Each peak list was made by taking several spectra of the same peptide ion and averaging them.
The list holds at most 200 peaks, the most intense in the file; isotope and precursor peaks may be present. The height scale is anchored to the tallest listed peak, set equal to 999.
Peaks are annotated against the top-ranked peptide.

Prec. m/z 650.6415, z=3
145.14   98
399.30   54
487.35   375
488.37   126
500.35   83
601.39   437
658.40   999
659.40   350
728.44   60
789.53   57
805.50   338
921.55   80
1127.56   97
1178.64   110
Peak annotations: 145.14 a2; 487.35 y5; 488.37 y5 isotope; 601.39 y6; 658.40 y7; 659.40 y7 isotope; 805.50 y8; 1127.56 b11-H2O
Call: ATTTNHFPSSTFGNGSPAR (low, 60%)

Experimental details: Species of origin: Zea mays. The fragments were produced by HCD. The fragment scans are low resolution (about ±0.5 m/z).